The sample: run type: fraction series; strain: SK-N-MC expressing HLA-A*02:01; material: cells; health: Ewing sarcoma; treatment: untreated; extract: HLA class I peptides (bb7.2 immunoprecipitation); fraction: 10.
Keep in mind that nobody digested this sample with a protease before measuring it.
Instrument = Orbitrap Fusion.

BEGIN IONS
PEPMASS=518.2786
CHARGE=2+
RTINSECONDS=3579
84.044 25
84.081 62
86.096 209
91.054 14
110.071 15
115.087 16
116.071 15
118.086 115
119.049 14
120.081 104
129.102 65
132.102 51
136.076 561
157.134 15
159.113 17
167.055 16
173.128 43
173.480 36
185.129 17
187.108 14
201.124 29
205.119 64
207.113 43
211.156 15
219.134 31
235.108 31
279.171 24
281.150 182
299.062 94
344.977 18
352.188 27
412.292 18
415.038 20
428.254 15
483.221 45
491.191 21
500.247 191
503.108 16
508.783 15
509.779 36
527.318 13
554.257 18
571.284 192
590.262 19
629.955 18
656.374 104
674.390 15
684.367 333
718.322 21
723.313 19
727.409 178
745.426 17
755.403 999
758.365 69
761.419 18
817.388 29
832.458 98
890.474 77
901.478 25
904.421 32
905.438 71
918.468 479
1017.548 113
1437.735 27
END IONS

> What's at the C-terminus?
It is valine (V).

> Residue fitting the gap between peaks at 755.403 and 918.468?
A difference of 163.065 is observed; it matches tyrosine (Y), residue mass 163.063.

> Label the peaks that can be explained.
y1 +V at 118.09 | y2 +Y at 281.15 | y3 +A at 352.19 | b4 at 500.25 | b5 +A at 571.28 | b6 +I at 684.37 | b7 +A at 755.40 | b8 +Y at 918.47 | b4-NH3 at 483.22 | b5-NH3 at 554.26 | a6 at 656.37 | a7 at 727.41 | a8 at 890.47 | AI-CO internal at 157.13 | AI internal at 185.13 | AY-CO internal at 207.11 | AY internal at 235.11 | imm(E-H2O) at 84.04 | imm(L/I) at 86.10 | imm(Y) at 136.08

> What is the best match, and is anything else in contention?
RVEDAIAYV
Match probability: 0.99
Could also be: none in contention
Likely interfering peptide: NM(+15.99)TQVQVSL (2+), giving y1 at 132.10 | y2 at 219.13 | b4 at 491.19 | b5 at 590.26 | b6 at 718.32 | b7 at 817.39 | b8 at 904.42